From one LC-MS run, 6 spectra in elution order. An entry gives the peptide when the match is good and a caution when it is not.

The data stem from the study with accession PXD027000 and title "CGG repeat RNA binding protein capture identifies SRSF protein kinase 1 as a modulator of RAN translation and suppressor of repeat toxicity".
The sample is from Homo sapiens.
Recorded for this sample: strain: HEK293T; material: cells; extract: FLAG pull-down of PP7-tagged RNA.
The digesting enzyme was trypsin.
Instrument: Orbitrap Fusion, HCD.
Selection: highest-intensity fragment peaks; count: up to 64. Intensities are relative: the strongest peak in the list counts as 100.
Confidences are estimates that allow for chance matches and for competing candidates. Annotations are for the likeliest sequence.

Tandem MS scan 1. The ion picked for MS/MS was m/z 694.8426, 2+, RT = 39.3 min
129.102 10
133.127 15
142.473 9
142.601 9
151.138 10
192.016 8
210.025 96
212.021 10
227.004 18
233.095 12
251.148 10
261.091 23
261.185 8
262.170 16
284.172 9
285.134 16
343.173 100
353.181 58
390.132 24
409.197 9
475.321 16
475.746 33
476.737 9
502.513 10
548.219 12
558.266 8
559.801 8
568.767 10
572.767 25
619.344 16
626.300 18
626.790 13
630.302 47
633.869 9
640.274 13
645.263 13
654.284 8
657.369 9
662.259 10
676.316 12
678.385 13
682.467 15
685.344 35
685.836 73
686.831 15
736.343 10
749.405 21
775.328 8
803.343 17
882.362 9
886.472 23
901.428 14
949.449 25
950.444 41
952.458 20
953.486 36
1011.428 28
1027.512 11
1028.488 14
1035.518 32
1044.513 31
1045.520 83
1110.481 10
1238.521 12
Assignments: y1 +K[+4.0251] 151.138, y6 749.405, y7 +H 886.472, b2 +ME 261.091, b3 +E 390.132, b5 +LH 640.274, b7 +NQ 882.362, b8 +E 1011.428, b9 +V 1110.481, y1-H2O 133.127, y2-H2O 261.185, y2-NH3 262.170, a2 233.095, prec-H2O++ 685.836
Leading candidate: MEELHNQEVQK[+4.0251]
Match probability: 0.99
Lower-ranked matches: none
PTMs: a SILAC label on K11
Formula: C57H89[2H]4N17O21S
Calculated monoisotopic mass: 1387.6704 Da
Species: Homo sapiens
Measured neutral mass: 1387.671 Da

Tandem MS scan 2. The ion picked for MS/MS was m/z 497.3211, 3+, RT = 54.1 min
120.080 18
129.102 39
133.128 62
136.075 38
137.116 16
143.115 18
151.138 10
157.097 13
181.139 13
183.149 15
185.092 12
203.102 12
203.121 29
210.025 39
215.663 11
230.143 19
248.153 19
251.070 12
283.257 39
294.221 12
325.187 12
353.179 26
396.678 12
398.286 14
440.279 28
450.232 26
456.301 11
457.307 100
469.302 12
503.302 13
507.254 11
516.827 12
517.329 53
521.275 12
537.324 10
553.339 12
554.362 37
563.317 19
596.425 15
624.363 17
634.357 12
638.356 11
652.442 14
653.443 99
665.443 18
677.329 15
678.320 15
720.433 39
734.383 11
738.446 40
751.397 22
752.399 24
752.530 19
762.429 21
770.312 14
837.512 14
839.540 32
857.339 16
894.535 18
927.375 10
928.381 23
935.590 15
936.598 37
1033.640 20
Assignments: y1 +K[+4.0251] 151.138, y2 +K[+4.0251] 283.257, y3 +D 398.286, y5 +VV 596.425, y6 +G 653.443, y8 +SV 839.540, y9 +P 936.598, y10 +P 1033.640, y10++ 517.329, b4 457.307, b5 +P 554.362, b7 +PS 738.446, b8 +V 837.512, b9 +G 894.535, y1-H2O 133.128, b2-NH3 230.143, b4-NH3 440.279, b7-H2O 720.433, int. VG-CO 129.102, int. VG 157.097, int. PS 185.092, int. DK[+4.0251] 248.153, int. NPL 325.187
Leading candidate: K[+4.0251]NPLPPSVGVVDK[+4.0251]K[+4.0251]
Match probability: 0.99
Lower-ranked matches: none
PTMs: a SILAC label on K1, a SILAC label on K13 and a SILAC label on K14
Formula: C67H104[2H]12N18O19
Calculated monoisotopic mass: 1488.9417 Da
Species: Homo sapiens
Measured neutral mass: 1488.941 Da

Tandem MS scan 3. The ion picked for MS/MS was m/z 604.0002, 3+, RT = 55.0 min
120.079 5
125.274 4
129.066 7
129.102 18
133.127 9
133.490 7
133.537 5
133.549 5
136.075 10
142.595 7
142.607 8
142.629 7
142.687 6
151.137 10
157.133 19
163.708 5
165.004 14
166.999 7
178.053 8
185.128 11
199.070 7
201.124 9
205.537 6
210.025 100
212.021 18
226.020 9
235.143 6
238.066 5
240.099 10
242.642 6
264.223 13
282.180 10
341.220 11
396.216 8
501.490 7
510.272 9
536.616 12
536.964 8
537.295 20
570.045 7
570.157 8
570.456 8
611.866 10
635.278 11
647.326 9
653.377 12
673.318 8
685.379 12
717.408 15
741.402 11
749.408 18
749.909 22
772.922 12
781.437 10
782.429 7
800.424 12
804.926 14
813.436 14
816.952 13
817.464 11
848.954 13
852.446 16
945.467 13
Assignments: y1 +K[+4.0251] 151.137, y2 +L 264.223, y11++ 611.866, y12++ +M[+15.9949] 685.379, y13++ +Q 749.408, y14++ +Q 813.436, y15++ +A 848.954, b2 +LA 185.128, y1-H2O 133.127, y12-CH4SO++ 653.377, y13-CH4SO++ 717.408, y14-CH4SO++ 781.437, y14-NH3++ 804.926, y15-CH4SO++ 816.952, a2 157.133, y13++ 13C 749.909
Leading candidate: LAQQM[+15.9949]ENR[+6.0201]PSVQAALK[+4.0251]
Match probability: 0.90
Lower-ranked matches: none
PTMs: oxidation on M5, a heavy SILAC label on R8 and a SILAC label on K16
Formula: C69[13C]6H126[2H]4N24O25S
Calculated monoisotopic mass: 1808.9812 Da
Species: Homo sapiens
Measured neutral mass: 1808.979 Da

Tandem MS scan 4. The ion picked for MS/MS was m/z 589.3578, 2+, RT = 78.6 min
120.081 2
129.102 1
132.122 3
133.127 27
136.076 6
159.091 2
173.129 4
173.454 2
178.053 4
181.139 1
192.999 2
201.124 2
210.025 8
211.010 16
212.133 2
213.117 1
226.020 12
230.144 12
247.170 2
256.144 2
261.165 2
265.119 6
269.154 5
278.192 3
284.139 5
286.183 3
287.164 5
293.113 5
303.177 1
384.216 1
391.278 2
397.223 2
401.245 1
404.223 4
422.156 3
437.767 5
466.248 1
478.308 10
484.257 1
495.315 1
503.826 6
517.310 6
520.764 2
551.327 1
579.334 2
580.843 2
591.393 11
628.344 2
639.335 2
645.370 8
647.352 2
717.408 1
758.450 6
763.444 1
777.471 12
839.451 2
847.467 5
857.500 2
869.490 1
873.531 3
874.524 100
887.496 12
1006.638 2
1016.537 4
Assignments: y1 +R[+6.0201] 181.139, y2 +P 278.192, y3 +L 391.278, y4 +S 478.308, y5 +I 591.393, y6 +W 777.471, y7 +P 874.524, y7++ 437.767, y8 +K[+4.0251] 1006.638, y8++ 503.826, b4 401.245, y2-NH3 261.165, y7-NH3 857.500, y8-NH3++ 495.315, b3-H2O 286.183, b3-NH3 287.164, b4-NH3 384.216, prec-NH3++ 580.843, int. IS-CO 173.129, int. IS 201.124, int. NK[+4.0251] 247.170, int. PW-CO 256.144, int. PW 284.139, int. PWI 397.223, int. PWIS 484.257, W immonium 159.091
Leading candidate: GNK[+4.0251]PWISLPR[+6.0201]
Match probability: 0.99
Lower-ranked matches: none
PTMs: a SILAC label on K3 and a heavy SILAC label on R10
Formula: C48[13C]6H82[2H]4N16O13
Calculated monoisotopic mass: 1176.7013 Da
Measured neutral mass: 1176.701 Da

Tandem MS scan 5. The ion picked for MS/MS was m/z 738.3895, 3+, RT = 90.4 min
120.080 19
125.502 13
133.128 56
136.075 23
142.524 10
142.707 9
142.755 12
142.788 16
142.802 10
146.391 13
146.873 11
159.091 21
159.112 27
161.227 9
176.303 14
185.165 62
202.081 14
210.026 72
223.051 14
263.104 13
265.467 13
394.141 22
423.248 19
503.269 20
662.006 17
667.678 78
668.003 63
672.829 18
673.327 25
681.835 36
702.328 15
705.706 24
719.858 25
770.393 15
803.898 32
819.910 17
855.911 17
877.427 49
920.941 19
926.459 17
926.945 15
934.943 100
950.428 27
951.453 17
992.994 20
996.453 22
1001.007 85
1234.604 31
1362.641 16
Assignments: y5 423.248, y10++ 503.269, y13 +GGD 1234.604, y14 +Q 1362.641, y14++ 681.835, y16++ +MI 803.898, y17++ +F 877.427, y18++ +D 934.943, y19++ +K[+4.0251] 1001.007, y1-H2O 133.128, y14-H2O++ 672.829, y14-NH3++ 673.327, b13-H2O++ 719.858, a2 185.165, int. DF 263.104, int. DFM 394.141, F immonium 120.080
Leading candidate: VIK[+4.0251]DFMIQGGDFTR[+6.0201]GDGTGGK[+4.0251]
Match probability: 0.90
Lower-ranked matches: none
PTMs: a SILAC label on K3, a heavy SILAC label on R14 and a SILAC label on K21
Formula: C89[13C]6H143[2H]8N27O31S
Calculated monoisotopic mass: 2212.1493 Da
Species: Homo sapiens
Measured neutral mass: 2212.147 Da

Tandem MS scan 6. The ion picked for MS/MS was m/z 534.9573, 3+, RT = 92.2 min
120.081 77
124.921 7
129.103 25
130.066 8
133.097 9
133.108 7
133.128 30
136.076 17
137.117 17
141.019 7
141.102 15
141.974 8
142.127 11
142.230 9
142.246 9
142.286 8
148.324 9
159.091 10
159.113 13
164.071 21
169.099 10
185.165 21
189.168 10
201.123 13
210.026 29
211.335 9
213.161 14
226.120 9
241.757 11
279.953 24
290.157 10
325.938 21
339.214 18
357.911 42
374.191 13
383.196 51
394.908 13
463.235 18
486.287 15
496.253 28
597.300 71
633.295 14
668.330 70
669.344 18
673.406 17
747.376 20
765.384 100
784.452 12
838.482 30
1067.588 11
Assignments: y4 496.253, y5 +T 597.300, y6 +A 668.330, y7 +P 765.384, y7++ 383.196, b7 838.482, y1-H2O 133.128, y7-H2O 747.376, y7-H2O++ 374.191, b6-H2O 673.406, int. PA-CO 141.102, int. PA 169.099, int. IS 201.123, F immonium 120.081
Leading candidate: MK[+4.0251]LNISFPATGC[+57.0215]QK[+4.0251]
Match probability: 0.80
Lower-ranked matches: none
Measured neutral mass: 1601.850 Da